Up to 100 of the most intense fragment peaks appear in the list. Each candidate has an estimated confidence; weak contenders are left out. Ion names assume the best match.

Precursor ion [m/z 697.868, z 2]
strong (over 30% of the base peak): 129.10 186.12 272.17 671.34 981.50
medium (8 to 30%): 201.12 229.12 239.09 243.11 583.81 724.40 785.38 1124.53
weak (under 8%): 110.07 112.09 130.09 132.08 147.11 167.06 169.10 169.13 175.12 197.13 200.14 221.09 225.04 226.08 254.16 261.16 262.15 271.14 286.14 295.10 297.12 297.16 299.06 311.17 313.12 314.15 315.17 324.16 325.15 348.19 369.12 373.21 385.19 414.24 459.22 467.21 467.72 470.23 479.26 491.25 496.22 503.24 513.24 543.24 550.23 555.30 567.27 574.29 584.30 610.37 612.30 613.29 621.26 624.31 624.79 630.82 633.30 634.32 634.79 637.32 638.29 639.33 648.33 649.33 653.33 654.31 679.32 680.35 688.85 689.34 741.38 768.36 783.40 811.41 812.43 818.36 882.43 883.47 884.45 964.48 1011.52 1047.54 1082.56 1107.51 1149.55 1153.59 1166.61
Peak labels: 129.10 y1-H2O | 130.09 y1-NH3 | 147.11 y1 | 201.12 a2 | 229.12 b2 | 261.16 y2 | 286.14 b3 | 297.16 internal-EGK-H2O | 311.17 internal-PVN | 315.17 internal-EGK | 324.16 internal-PPE | 348.19 y3 | 414.24 b4 | 459.22 y4-H2O | 491.25 y9 2+ | 555.30 y10 2+ | 574.29 y5 | 583.81 y11 2+ | 634.32 internal-PVNPPE | 639.33 y12-H2O 2+ | 648.33 y12 2+ | 653.33 y6-H2O | 654.31 y6-NH3 | 671.34 y6 | 724.40 b7 | 768.36 y7-NH3 | 785.38 y7 | 884.45 y8 | 964.48 y9-NH3 | 981.50 y9 | 1047.54 b10 | 1166.61 y11
Best candidate: VEGKPVNPPESNK - 0.99
Molecular formula: C60H99N17O21 | Calculated monoisotopic mass: 1393.7201 Da | Share of listed intensity explained: 44% | Backbone bonds with an ion: 11 of 12 | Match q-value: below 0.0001 | Protein match: Trafficking protein particle complex subunit 9 (TRAPPC9, Q96Q05) | Order not fixed by the main ion series: P9-E10
Likely also present: NQAAQAAKPEDPR, 2+, precursor 698.35. Ions: 175.12 y1 | 243.11 b2 | 272.17 y2 | 314.15 b3 | 385.19 b4 | 513.24 b5 | 812.43 y7 | 883.47 y8 | 1011.52 y9 | 1082.56 y10 | 1124.53 b11

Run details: Species in the dataset: Homo sapiens and Mus musculus. Digestion: trypsin. The instrument in this experiment was Q Exactive.